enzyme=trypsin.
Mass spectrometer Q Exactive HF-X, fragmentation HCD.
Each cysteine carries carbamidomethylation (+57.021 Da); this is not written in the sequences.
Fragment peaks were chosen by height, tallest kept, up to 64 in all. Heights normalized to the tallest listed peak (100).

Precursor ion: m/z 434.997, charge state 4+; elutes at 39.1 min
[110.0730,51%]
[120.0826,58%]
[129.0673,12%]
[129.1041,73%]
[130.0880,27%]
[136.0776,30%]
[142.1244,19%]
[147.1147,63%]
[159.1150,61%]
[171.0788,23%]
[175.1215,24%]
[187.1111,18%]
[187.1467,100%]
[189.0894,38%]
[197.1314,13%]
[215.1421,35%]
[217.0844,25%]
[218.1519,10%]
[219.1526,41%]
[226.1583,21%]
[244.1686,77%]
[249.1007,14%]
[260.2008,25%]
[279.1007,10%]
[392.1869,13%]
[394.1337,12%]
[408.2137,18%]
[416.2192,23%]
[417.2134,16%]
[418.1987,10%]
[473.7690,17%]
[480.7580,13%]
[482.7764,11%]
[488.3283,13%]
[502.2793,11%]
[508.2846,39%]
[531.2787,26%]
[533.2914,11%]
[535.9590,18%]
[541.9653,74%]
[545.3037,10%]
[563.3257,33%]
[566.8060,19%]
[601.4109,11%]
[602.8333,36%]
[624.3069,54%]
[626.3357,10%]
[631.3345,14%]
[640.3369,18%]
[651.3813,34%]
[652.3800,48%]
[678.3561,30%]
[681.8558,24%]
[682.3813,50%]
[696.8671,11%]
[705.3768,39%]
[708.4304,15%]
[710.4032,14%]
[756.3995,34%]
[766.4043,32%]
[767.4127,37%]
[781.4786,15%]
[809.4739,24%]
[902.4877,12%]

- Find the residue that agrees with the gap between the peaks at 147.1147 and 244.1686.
  Delta = 97.0539; match: proline (P) (residue mass 97.0528).

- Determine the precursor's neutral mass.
  Neutral mass = 4 × (m/z − 1.00728) = 1735.959 Da.

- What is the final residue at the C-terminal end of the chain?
  Lysine (K)

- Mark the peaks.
  110.0730 is immonium H; 120.0826 is immonium F; 129.1041 is y1-H2O+; 130.0880 is y1-NH3+; 147.1147 is y1+; 187.1467 is a2+; 197.1314 is b2-H2O+; 215.1421 is b2+; 226.1583 is y2-H2O+; 244.1686 is y2+; 408.2137 is y7++; 508.2846 is y13+++; 541.9653 is y14+++; 563.3257 is y5+; 678.3561 is y6+; 696.8671 is y12-NH3++; 705.3768 is y12++

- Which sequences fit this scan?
  1. ITINRPQVHN(deam)AFTPK | secure

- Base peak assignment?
  Ion a2+ is the peak at m/z 187.1467: the first 2 residues (IT), charge 1+, minus CO.

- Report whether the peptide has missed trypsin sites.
  No, none.

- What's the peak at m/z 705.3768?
  It is y12++ at m/z 705.3768: the last 12 residues (NRPQVHNAFTPK), charge 2+.